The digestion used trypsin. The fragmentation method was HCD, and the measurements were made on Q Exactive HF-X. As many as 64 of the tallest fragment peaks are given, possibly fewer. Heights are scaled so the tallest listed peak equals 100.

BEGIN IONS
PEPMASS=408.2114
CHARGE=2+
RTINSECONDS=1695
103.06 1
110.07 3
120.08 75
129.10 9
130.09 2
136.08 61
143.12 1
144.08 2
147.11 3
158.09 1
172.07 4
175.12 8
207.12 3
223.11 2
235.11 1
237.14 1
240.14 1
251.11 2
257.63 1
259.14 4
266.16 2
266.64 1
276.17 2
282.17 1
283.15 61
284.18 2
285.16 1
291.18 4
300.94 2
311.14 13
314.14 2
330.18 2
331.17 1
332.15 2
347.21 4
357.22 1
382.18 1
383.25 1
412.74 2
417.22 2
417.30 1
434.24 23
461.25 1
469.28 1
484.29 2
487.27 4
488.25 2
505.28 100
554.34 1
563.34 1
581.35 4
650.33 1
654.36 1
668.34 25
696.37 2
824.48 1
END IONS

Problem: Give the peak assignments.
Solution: 120.08 immonium F; 136.08 immonium Y; 158.09 y1-NH3; 175.12 y1; 207.12 YA-CO internal; 235.11 YA internal; 259.14 y2-NH3; 276.17 y2; 283.15 a2; 311.14 b2; 330.18 y3-NH3; 331.17 ASAT internal; 347.21 y3; 382.18 b3; 417.22 y4-NH3; 434.24 y4; 487.27 y5-H2O; 488.25 y5-NH3; 505.28 y5; 650.33 y6-H2O; 668.34 y6

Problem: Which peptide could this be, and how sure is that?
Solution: FYASATR
Estimated confidence: 0.99

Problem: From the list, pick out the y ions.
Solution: y1, y2, y3, y4, y5 and y6.

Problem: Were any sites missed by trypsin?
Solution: None.

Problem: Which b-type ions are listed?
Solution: b2 and b3.

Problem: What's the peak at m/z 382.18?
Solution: You are looking at b3 at m/z 382.18, which corresponds to the first 3 residues (FYA), charge 1+.